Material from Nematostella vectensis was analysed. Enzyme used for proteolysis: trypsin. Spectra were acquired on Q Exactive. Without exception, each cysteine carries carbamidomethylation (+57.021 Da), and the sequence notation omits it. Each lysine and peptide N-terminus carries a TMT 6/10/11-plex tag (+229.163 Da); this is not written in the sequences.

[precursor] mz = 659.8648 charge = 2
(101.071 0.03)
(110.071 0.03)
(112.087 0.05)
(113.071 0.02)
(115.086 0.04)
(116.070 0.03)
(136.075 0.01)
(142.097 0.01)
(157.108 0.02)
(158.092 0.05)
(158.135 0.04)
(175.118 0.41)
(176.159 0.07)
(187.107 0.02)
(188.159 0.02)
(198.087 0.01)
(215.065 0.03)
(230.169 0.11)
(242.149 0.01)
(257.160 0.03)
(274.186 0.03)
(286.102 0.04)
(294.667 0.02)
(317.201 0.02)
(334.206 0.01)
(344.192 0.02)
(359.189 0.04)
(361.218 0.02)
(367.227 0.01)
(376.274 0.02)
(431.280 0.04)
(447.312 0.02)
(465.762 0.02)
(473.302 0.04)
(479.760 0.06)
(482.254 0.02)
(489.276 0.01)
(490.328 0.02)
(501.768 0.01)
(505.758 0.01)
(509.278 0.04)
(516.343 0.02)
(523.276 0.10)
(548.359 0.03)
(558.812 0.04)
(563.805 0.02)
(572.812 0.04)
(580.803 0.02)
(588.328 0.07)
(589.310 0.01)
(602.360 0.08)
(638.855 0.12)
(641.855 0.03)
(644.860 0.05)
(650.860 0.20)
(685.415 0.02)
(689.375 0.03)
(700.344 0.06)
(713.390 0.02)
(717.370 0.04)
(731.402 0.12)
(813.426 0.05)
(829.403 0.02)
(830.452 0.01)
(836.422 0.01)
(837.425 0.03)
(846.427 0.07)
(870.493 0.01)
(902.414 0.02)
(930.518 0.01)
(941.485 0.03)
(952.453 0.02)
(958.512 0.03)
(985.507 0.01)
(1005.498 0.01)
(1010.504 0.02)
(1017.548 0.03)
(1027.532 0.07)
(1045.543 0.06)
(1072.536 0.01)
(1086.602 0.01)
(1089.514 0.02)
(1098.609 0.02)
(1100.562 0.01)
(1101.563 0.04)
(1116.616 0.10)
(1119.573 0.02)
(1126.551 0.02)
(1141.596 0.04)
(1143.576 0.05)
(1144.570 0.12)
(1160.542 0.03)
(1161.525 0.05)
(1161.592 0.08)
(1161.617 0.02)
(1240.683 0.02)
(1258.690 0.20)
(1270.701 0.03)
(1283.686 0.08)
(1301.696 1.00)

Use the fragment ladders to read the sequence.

A neutral mass of 1317.715 Da follows from the precursor at m/z 659.8648 with charge 2+.

For the y series, read from the C-terminus and start from water plus a proton (19.018):
y1 175.118: +156.100 = R
y2 274.186: +99.068 = V
y3 361.218: +87.032 = S
y4 489.276: +128.058 = Q
y5 602.360: +113.084 = L/I
y6 731.402: +129.042 = E
y7 846.427: +115.025 = D
Step from the final y ion to the whole peptide (MH+): 472.30 = a gap that fits R + S, after taking off the terminal +229.16 (order open)

We read the b series from the N-terminus, starting from a proton (1.007):
b1 317.201: +316.194 = S with the terminal +229.16
b2 473.302: +156.101 = R
b3 588.328: +115.026 = D
b4 717.370: +129.042 = E
b5 830.452: +113.082 = L/I
b6 958.512: +128.060 = Q
b7 1045.543: +87.031 = S
Difference between MH+ less water and the last b ion: 255.17 = a gap that fits R + V (order open)

Peptide match SRDEIQSVR; calc. mass 1317.720 Da. Telling L from I takes more than these masses.

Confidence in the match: secure, 99%
Identified fragments: y1 = 175.118, y2 = 274.186, y3 = 361.218, y4 = 489.276, y5 = 602.360, y6 = 731.402, y7 = 846.427, y8 2+ = 501.768, b1 = 317.201, b2 = 473.302, b3 = 588.328, b4 = 717.370, b4 2+ = 359.189, b5 = 830.452, b6 = 958.512, b6 2+ = 479.760, b7 = 1045.543, b7 2+ = 523.276, b8 2+ = 572.812, y1-H2O = 157.108, y1-NH3 = 158.092, y2-NH3 = 257.160, y3-NH3 = 344.192, y6-H2O = 713.390, y7-NH3 = 829.403, y8-NH3 = 985.507, b4-NH3 = 700.344, b5-NH3 = 813.426, b6-NH3 = 941.485, b7-H2O = 1027.532, b8-H2O 2+ = 563.805, a4 = 689.375, a6 = 930.518, a7 = 1017.548, prec-H2O 2+ = 650.860, imm(Q) = 101.071, imm(R-NH3) = 112.087, whole tag = 230.169